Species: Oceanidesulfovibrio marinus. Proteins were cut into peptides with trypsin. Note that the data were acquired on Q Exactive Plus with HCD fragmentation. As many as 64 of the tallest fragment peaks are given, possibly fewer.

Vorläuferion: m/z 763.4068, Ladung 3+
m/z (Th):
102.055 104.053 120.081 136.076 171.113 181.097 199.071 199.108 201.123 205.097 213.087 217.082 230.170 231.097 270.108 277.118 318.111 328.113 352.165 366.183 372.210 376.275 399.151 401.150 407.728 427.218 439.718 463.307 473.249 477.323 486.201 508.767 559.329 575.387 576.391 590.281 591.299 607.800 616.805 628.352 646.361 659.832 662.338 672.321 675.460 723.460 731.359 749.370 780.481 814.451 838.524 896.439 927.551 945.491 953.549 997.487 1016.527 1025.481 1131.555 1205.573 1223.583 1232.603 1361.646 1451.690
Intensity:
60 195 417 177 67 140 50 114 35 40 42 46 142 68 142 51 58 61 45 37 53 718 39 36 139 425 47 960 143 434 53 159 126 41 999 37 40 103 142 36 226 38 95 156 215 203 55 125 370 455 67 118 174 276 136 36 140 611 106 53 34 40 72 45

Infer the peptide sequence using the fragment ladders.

The precursor's neutral mass is 2287.199 Da, given m/z 763.4068 and charge 3+.

y series, reading in from the C-terminus, initial value water plus a proton (19.018):
y1 376.275: +357.257 = K(+229.16)
y2 463.307: +87.032 = S
y3 576.391: +113.084 = L/I
y4 723.460: +147.069 = F
y5 780.481: +57.021 = G
y6 927.551: +147.070 = F
Going from the last y ion to the whole peptide (MH+): 1360.65 = an unassigned stretch

The b series goes from the N-terminus, and its starting value is a proton (1.007):
b ion 559.329: +558.322 = an unassigned stretch
b ion 646.361: +87.032 = S
b ion 814.451: +168.090 = a gap that may be A + P (this step gives no order)
b ion 945.491: +131.040 = M
b ion 1016.527: +71.036 = A
b ion 1131.555: +115.028 = D
b ion 1232.603: +101.048 = T
b ion 1361.646: +129.043 = E

Combined: (558.322 Da)S(168.090 Da)MADTEFGFLSK[TMT6plex]. These steps give only the mass of each gap. L = Leu or Ile.

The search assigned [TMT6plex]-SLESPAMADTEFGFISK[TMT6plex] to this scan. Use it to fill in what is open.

Gap 558.322 -> [TMT6plex]-SLE (558.322)
Gap 168.090 -> PA (168.090)
Calculated mass 2287.181 Da; observed 2287.199 Da.

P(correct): 90%
Peak labels:
376.275,y1
463.307,y2
576.391,y3
723.460,y4
780.481,y5
927.551,y6
559.329,b3
646.361,b4
814.451,b6
945.491,b7
1016.527,b8
1131.555,b9
1232.603,b10
1361.646,b11
628.352,b4-H2O
199.071,internal ES-H2O
201.123,internal IS
205.097,internal FG
213.087,internal TE-H2O
217.082,internal ES
231.097,internal TE
277.118,internal EF
318.111,internal MAD
352.165,internal FGF
427.218,internal LESP
486.201,internal PAMAD
102.055,imm. E
104.053,imm. M
120.081,imm. F
230.170,intact tag